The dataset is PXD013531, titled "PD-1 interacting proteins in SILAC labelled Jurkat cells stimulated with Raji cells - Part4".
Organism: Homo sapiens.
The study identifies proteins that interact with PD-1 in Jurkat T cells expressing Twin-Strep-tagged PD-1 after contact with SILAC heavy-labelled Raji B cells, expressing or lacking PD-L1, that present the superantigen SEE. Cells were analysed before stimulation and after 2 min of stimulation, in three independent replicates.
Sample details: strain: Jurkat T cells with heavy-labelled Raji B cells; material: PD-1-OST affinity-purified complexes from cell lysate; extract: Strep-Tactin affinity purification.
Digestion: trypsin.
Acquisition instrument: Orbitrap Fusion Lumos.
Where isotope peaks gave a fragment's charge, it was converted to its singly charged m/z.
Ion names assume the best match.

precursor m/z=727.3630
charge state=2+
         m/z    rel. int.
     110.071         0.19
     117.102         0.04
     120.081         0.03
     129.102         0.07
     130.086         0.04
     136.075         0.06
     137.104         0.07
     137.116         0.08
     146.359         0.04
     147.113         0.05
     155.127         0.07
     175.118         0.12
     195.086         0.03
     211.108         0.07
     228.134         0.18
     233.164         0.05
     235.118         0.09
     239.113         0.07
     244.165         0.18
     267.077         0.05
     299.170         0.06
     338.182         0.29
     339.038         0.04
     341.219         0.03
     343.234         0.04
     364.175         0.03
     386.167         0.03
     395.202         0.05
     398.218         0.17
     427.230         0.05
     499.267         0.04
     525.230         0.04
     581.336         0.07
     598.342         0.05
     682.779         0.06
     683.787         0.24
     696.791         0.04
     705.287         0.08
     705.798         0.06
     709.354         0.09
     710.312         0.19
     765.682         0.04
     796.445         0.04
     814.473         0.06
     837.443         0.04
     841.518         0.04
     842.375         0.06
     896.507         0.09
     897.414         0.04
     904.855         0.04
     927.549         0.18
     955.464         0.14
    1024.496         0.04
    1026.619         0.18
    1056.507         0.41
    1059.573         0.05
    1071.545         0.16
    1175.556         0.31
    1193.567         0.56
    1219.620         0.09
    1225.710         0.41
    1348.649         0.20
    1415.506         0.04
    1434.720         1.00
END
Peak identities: 155.127: y1+ | 364.175: y5++ | 842.375: y6+ | 955.464: y7+ | 1056.507: y8+ | 1193.567: y9+ | 398.218: b3+ | 499.267: b4+ | 137.116: y1-H2O+ | 395.202: y3-H2O+ | 1175.556: y9-H2O+ | 1024.496: b8-NH3+ | 233.164: a2+ | 110.071: imm. H | 120.081: imm. F
Possible sequences:
1. FLHTLDWQEEK[Label:13C(6)15N(2)] - very high
Bonds covered: 6 of 10 | Taxon: Homo sapiens | Residues the ladder does not order: F1-L2, W7-E10